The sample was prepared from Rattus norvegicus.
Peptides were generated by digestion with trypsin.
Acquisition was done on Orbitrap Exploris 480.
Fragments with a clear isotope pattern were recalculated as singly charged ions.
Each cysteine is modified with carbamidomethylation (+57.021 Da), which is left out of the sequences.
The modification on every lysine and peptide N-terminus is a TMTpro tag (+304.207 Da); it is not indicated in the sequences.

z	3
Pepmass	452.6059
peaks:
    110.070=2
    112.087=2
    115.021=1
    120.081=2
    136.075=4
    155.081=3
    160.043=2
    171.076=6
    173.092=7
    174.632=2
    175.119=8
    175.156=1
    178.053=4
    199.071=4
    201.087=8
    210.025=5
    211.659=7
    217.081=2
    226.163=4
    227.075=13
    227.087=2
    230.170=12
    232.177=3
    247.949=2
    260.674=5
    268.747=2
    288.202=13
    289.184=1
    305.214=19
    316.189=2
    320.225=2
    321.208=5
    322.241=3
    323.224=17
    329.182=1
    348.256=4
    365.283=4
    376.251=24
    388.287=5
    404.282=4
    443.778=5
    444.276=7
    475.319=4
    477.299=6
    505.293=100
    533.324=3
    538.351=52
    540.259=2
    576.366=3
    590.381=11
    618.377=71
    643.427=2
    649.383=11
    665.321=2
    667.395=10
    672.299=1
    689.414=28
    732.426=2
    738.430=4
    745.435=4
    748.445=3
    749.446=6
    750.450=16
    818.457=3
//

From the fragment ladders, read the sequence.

The 3+ precursor ion, m/z 452.6059, has neutral mass 1354.796 Da.

y ladder, starting at 19.018 for water plus a proton, read from the C-terminus:
y2 538.351: +519.333 = perhaps K(+304.21) + S (order unknown)
y3 667.395: +129.044 = E
y4 738.430: +71.035 = A
From the last y ion up to MH+: 617.37 = a gap, left open

b ladder, read from the N-terminal end, beginning with a proton (1.007):
b1 376.251: +375.244 = A with the terminal +304.21
b2 505.293: +129.042 = E
b3 618.377: +113.084 = L/I
b4 689.414: +71.037 = A
b5 818.457: +129.043 = E
Going from the last b ion to the whole peptide (MH+ minus water): 519.34 = perhaps K(+304.21) + S (order unknown)

Together the steps give AELAE(519.333 Da), with each open stretch written as its mass. Each L may be isoleucine.

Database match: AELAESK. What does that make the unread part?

519.333 = SK(+304.21) (calculated 519.334)
Whole peptide: calculated 1354.795 Da, measured 1354.796.

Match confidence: high, 90%
Close rivals: AEIAESK - very low, 10%
Ions assigned under the best match: 226.16 is y1++, 538.35 is y2, 667.40 is y3, 738.43 is y4, 376.25 is b1, 505.29 is b2, 618.38 is b3, 689.41 is b4, 818.46 is b5, 260.67 is y2-H2O++, 649.38 is y3-H2O, 348.26 is a1, 477.30 is a2, 590.38 is a3, 173.09 is AE-CO internal, 199.07 is ES-H2O internal, 201.09 is AE internal, 217.08 is ES internal, 305.21 is whole tag